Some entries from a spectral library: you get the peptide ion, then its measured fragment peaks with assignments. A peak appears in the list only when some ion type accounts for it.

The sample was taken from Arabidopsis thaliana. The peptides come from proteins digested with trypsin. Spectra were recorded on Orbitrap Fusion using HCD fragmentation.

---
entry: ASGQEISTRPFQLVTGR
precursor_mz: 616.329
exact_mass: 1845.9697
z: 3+
peakList:
  131.082: 9  # a2
  159.076: 17  # b2
  333.188: 9  # y3
  545.345: 14  # y5
  631.355: 100  # y11++
  687.897: 67  # y12++
  752.420: 73  # y13++
  844.958: 52  # y15++
  888.462: 11  # y16++
Posterior probability: 99%

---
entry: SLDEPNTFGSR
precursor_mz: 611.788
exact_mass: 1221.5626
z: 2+
peakList:
  86.096: 7  # imm(L/I)
  102.055: 4  # imm(E)
  173.128: 100  # a2
  175.118: 4  # y1
  201.124: 29  # b2
  212.102: 5  # int(PN)
  216.100: 3  # int(NT)
  217.082: 7  # int(DE-CO)
  229.118: 3  # int(LD)
  245.076: 13  # int(DE)
  316.150: 34  # b3
  319.172: 8  # y3
  389.696: 7  # y7++
  466.243: 7  # y4
  567.283: 5  # y5
  681.330: 8  # y6
  778.383: 59  # y7
  907.426: 8  # y8
  1022.452: 16  # y9
Posterior probability: 99%